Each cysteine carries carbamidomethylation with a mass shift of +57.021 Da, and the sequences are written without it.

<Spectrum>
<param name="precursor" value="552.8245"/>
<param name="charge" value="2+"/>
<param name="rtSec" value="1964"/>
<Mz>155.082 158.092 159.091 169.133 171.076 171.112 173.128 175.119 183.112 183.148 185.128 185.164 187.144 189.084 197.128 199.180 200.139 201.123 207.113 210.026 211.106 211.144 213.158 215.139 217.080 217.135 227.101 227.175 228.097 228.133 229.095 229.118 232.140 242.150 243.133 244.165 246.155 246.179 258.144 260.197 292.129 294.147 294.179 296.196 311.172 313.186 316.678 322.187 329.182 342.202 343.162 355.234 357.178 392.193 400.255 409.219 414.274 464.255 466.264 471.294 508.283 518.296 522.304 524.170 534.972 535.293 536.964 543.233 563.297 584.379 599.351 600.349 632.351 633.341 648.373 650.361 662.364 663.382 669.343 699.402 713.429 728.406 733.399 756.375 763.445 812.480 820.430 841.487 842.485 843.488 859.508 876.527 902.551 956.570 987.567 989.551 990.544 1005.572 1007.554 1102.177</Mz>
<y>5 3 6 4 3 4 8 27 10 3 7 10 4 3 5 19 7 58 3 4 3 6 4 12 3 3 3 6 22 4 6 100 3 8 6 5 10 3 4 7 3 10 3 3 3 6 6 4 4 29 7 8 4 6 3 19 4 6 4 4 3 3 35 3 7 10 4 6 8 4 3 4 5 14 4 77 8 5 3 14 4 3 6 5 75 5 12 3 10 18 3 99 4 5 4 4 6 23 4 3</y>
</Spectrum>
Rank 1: VELLQLYAR (near certain)
Share of listed intensity explained: 61%
Measured neutral mass: 1103.634 Da
Matched peaks:
158.09	y1-NH3
175.12	y1
199.18	int(LL-CO)
201.12	a2
211.11	b2-H2O
215.14	int(EL-CO)
227.18	int(LL)
229.12	b2
242.15	int(LQ)
243.13	int(EL)
246.16	y2
342.20	b3
355.23	int(LLQ)
392.19	y3-NH3
409.22	y3
518.30	int(LQLY)
522.30	y4
633.34	y5-NH3
650.36	y5
763.45	y6
841.49	b7-H2O
876.53	y7
987.57	y8-H2O
1005.57	y8

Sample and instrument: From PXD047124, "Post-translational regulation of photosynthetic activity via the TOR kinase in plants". Sample source (organism): Nicotiana benthamiana. The digest was prepared with trypsin. MS2 spectra: HCD, acquired on Q Exactive.